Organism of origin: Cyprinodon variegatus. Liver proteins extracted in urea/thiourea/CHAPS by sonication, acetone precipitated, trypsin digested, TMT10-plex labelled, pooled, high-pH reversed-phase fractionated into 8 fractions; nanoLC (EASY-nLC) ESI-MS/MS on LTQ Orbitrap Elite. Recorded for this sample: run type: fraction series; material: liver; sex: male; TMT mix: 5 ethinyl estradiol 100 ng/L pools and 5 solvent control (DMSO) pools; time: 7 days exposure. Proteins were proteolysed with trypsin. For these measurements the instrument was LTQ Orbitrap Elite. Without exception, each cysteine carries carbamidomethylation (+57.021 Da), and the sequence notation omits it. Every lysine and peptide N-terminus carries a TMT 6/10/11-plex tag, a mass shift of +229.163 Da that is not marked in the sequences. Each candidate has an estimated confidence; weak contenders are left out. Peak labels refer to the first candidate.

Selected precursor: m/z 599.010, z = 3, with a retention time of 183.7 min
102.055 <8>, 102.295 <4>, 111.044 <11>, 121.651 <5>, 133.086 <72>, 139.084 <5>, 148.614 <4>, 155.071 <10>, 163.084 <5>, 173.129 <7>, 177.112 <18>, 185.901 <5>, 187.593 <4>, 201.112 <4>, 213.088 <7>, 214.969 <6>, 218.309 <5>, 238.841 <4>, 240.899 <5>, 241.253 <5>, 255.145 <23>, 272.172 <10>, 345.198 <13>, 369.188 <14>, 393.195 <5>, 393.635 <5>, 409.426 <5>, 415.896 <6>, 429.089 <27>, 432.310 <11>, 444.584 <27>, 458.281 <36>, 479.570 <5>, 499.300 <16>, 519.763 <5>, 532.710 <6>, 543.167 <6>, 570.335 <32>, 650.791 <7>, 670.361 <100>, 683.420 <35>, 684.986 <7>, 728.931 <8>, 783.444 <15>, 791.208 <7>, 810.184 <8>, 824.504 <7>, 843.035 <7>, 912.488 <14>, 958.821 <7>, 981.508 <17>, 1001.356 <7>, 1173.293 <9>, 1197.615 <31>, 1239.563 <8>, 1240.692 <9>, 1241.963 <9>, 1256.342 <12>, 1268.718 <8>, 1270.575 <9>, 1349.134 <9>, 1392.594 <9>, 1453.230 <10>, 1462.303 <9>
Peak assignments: immonium E 102.055 | internal PD 213.088 | y2-NH3+ 255.145 | y2+ 272.172 | b1+ 345.198 | y3-NH3+ 369.188 | b2+ 458.281 | y4+ 499.300 | y5+ 570.335 | b4+ 670.361 | y6+ 683.420 | b5+ 783.444 | b6+ 912.488 | b7-H2O+ 981.508 | y11+ 1240.692
Likeliest peptide: DLPDIESILALNPR
Match probability: 0.99
Elemental formula: C77[13C]4H136N19[15N]O25 | Share of listed intensity explained: 42% | Cleavages seen: 10 of 13 | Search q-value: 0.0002 | From protein: Dihydropyrimidine dehydrogenase [NADP(+)] (A0A3Q2ED11) | Taxon: Cyprinodon variegatus | Precursor neutral mass: 1794.008 Da | Residues the ladder does not order: S7-I8, L11-N12, P13-R14